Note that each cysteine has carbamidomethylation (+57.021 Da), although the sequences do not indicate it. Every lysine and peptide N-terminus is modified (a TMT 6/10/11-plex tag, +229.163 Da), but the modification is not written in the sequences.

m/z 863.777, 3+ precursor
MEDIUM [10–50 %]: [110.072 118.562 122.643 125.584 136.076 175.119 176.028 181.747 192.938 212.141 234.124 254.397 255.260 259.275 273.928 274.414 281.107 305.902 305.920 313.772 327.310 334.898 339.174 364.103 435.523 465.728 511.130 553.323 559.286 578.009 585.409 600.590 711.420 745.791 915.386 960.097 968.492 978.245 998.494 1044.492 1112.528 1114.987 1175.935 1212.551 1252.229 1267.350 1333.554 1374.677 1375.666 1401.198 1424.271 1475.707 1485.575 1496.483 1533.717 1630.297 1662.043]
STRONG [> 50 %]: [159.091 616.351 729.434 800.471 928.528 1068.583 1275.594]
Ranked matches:
- LDGTLAQWTVYDDSIEQLHR: 99%
PTMs: only the fixed ones | Elemental formula: C112[13C]4H178N29[15N]O37 | Calculated monoisotopic mass: 2588.3074 Da | Matched intensity: 41% | Source protein: Nesprin-1 (MGAL_10B088968, A0A8B6F2T3) | Protein positions: 1847-1866 | Organism: Mytilus galloprovincialis
Peaks accounted for: b5 at 729.43, b6 at 800.47, y10 at 1275.59, b7 at 928.53, immonium W at 159.09, b4 at 616.35, y12 at 1475.71, y9 at 1112.53, immonium Y at 136.08, y11 at 1374.68, y4 at 553.32, b5-18 at 711.42, y1 at 175.12, immonium H at 110.07

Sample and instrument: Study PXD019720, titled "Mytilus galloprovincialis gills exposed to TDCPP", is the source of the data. Material from Mytilus galloprovincialis was analysed. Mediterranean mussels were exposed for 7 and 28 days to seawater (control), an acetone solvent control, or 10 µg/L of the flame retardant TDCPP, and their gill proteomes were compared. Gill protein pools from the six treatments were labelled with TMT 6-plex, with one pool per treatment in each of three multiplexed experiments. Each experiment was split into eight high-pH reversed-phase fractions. Sample conditions: run type: fraction series; material: gills; mixed conditions: control, solvent control (acetone) and TDCPP 10 µg/L at 7 and 28 days; extract: high pH reversed-phase peptide fraction; fraction: fraction 4. The proteins underwent trypsin digestion. Spectra from LTQ Orbitrap Elite.